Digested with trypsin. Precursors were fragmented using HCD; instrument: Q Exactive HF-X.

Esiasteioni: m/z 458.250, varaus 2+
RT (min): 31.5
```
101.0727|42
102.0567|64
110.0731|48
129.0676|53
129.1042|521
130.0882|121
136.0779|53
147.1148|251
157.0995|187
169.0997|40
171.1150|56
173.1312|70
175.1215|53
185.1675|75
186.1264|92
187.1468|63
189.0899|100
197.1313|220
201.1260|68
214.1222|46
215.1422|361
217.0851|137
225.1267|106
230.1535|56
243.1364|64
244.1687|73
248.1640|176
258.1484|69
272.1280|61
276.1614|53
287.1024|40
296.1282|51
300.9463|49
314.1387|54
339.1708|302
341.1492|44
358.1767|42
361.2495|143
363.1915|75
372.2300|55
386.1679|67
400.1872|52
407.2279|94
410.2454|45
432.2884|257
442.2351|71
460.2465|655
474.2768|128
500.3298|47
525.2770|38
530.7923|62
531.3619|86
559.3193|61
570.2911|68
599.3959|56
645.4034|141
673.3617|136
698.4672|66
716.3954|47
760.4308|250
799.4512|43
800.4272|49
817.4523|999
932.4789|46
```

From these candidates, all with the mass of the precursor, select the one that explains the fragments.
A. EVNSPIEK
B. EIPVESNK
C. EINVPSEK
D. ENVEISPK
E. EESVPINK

EINVPSEK (C). The counts of b and y ions that match are 1 for A, 3 for B, 6 for C, 2 for D and 1 for E.

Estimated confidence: 99%
Fragment matches: 102.0567: a1+ | 129.1042: y1-H2O+ | 130.0882: y1-NH3+ | 147.1148: y1+ | 215.1422: a2+ | 225.1267: b2-H2O+ | 243.1364: b2+ | 258.1484: y2-H2O+ | 276.1614: y2+ | 296.1282: internal-PSE-H2O | 314.1387: internal-PSE | 339.1708: b3-H2O+ | 363.1915: y3+ | 442.2351: y4-H2O+ | 460.2465: y4+ | 559.3193: y5+ | 673.3617: y6+
Probably co-isolated: VGDNVALTK (2+), giving 157.0995: b2+ | 248.1640: y2+ | 272.1280: b3+ | 361.2495: y3+ | 432.2884: y4+ | 645.4034: y6+ | 760.4308: y7+ | 817.4523: y8+